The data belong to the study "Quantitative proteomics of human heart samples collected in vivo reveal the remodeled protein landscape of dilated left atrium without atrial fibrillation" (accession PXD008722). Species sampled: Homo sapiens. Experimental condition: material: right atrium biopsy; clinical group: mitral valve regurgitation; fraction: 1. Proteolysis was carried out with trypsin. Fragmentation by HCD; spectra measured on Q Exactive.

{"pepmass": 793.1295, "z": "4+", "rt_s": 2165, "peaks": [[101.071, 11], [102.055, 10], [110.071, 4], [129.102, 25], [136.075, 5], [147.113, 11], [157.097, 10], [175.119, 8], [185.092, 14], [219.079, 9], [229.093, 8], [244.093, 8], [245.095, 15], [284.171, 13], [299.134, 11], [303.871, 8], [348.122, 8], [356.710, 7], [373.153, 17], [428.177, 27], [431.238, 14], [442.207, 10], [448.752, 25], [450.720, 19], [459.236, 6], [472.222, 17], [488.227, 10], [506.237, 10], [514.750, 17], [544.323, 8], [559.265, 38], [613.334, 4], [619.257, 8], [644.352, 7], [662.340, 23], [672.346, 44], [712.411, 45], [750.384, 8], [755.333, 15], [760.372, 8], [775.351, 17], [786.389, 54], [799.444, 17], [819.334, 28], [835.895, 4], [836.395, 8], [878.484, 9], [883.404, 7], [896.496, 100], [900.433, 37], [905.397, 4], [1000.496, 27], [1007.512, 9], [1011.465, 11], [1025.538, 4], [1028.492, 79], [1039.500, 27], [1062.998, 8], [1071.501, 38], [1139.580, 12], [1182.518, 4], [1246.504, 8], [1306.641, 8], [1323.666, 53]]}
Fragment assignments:
- 147.113: y1 +K
- 284.171: y2 +H
- 431.238: y3 +F
- 544.323: y4 +L
- 712.411: y6 +PA
- 356.710: y6^2
- 799.444: y7 +S
- 896.496: y8 +P
- 448.752: y8^2
- 1025.538: y9 +E
- 1139.580: y10 +N
- 1323.666: y12 +PS
- 662.340: y12^2
- 835.895: y15^2 +M(+15.99)AE
- 1071.501: y19^2
- 488.227: b4
- 559.265: b5 +A
- 672.346: b6 +L
- 786.389: b7 +N
- 900.433: b8 +N
- 450.720: b8^2
- 1028.492: b9 +Q
- 514.750: b9^2
- 129.102: y1-18
- 878.484: y8-18
- 1306.641: y12-17
- 1039.500: y19-64^2
- 883.404: b8-17
- 442.207: b8-17^2
- 1011.465: b9-17
- 506.237: b9-17^2
- 644.352: a6
- 1000.496: a9
- 157.097: int. PS-28
- 185.092: int. PS
- 219.079: int. M(+15.99)A
- 229.093: int. NN
- 244.093: int. NE
- 245.095: int. PM(+15.99)
- 299.134: int. PSN
- 348.122: int. M(+15.99)AE
- 373.153: int. QPM(+15.99)
- 428.177: int. EPSN
- 472.222: int. PM(+15.99)QV
- 613.334: int. PSPALF
- 619.257: int. PM(+15.99)QVM(+15.99)
- 101.071: imm. Q
- 102.055: imm. E
- 110.071: imm. H
- 836.395: y15^2+i
Best hit: MREAALNNQPM(+15.99)QVM(+15.99)AEPSNEPSPALFHK [confident]
Modifications: oxidation on M11 and oxidation on M14
Molecular formula: C134H213N39O44S3
Calculated monoisotopic mass: 3168.4791 Da
Error: +3.1 ppm
From protein: Histone-lysine N-methyltransferase SMYD1 (SMYD1, Q8NB12)
Position in protein: 461-488